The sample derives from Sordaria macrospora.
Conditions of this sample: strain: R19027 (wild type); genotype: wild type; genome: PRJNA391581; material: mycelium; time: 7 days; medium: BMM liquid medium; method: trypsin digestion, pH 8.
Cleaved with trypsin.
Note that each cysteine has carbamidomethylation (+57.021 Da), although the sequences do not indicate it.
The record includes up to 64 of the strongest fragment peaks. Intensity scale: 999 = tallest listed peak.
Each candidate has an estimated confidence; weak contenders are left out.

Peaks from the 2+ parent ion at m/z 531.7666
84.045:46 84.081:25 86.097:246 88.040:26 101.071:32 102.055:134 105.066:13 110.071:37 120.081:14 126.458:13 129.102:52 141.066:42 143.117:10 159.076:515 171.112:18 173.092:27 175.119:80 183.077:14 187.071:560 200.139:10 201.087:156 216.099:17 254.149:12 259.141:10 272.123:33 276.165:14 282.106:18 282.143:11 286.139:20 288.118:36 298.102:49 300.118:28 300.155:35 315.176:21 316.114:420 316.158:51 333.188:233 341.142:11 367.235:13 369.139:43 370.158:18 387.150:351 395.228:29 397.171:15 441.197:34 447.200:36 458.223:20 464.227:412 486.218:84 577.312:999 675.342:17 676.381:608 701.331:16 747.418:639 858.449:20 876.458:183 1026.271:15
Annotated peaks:
84.045 immonium E-H2O
86.097 immonium L/I
88.040 a1
102.055 immonium E
143.117 AV-CO internal
159.076 a2
171.112 AV internal
173.092 AE-CO internal
175.119 y1
183.077 AE-H2O internal
187.071 b2
201.087 AE internal
259.141 y2-NH3
272.123 AEA internal
276.165 y2
282.143 EAV-H2O internal
288.118 a3
298.102 b3-H2O
300.155 EAV internal
315.176 y3-H2O
316.114 b3
316.158 y3-NH3
333.188 y3
369.139 b4-H2O
387.150 b4
447.200 y4-NH3
458.223 a5
464.227 y4
486.218 b5
577.312 y5
676.381 y6
747.418 y7
858.449 y8-H2O
876.458 y8
Best candidate: DAEAVIMGTR, probability 0.99
Chemical formula: C43H75N13O16S; Bonds covered: 8 of 9; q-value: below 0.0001; Species: Sordaria macrospora; Observed mass: 1061.519 Da; Order not fixed by the main ion series: D1-A2